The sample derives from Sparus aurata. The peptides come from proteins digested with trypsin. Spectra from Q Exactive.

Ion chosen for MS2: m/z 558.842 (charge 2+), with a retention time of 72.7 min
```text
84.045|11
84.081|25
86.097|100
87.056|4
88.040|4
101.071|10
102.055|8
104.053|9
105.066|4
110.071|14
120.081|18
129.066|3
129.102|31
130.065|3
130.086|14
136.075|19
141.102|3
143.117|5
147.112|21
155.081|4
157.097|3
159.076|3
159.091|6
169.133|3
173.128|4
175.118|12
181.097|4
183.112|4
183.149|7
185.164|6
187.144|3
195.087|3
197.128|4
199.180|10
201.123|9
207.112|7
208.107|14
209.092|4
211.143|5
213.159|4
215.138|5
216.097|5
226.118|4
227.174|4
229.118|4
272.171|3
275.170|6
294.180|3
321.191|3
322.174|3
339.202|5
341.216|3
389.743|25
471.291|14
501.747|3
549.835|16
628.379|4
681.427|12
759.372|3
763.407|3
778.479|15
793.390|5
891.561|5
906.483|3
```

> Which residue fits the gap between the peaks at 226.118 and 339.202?
Observed difference: 113.084. Matching residue: leucine or isoleucine (L/I). Residue mass: 113.084.

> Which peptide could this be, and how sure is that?
QPLPPLPVGAK
ID confidence: confident

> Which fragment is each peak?
immonium L/I: 86.10
y1-H2O: 129.10
y8^2: 389.74
immonium K-NH3: 84.08
y1: 147.11
precursor-H2O^2: 549.84
y8: 778.48
b2-H2O: 208.11
y5: 471.29
y1-NH3: 130.09
y7: 681.43
immonium Q-NH3: 84.05
a1: 101.07
y2-NH3: 201.12
int. PL-CO: 183.15
y3: 275.17
y9: 891.56
int. PL: 211.14
b3: 339.20
b2-NH3: 209.09
b2: 226.12
int. PV: 197.13
b6-H2O: 628.38
int. PV-CO: 169.13
int. VG: 157.10
b3-NH3: 322.17
y7^2: 341.22
b3-H2O: 321.19
int. GA: 129.07

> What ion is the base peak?
The signal at m/z 86.097 corresponds to immonium L/I, namely the immonium ion of leucine or isoleucine.

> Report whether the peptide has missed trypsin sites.
The peptide contains none.

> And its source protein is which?
SHC-transforming protein 1 (SHC1, A0A671WEU5), residues 405 to 415.